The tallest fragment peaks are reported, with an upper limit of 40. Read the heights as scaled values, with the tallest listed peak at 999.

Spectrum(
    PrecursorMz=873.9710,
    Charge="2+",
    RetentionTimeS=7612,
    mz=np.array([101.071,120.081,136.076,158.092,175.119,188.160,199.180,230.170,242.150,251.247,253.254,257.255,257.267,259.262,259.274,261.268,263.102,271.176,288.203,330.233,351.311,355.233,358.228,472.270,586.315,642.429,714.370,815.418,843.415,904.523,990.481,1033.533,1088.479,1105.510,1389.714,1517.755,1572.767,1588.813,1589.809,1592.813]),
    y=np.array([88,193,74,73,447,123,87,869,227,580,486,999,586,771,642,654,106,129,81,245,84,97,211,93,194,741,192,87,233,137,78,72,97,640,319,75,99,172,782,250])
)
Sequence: (tmt)-QGGNQEFDLQLIR 99%
Modified residues: a TMT 6/10/11-plex tag on the N-terminus; Elemental formula: C73[13C]4H124N21[15N]O24; Calculated mass: 1745.9263 Da; Bonds covered: 9 of 12; Protein's organism: Mytilus galloprovincialis; Measured neutral mass: 1745.927 Da
Fragment annotation:
101.071  imm Q
120.081  imm F
158.092  y1-NH3
175.119  y1
230.170  whole tag
271.176  y2-NH3
288.203  y2
330.233  a1
355.233  internal LQL
358.228  b1
472.270  b3
586.315  b4
642.429  y5
714.370  b5
815.418  a6
843.415  b6
904.523  y7
990.481  b7
1088.479  b8-NH3
1105.510  b8
1389.714  y12

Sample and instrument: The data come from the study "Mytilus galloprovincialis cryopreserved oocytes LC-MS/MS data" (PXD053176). Biological source: Mytilus galloprovincialis. Digestion protease: trypsin. Note that the instrument was LTQ Orbitrap Elite.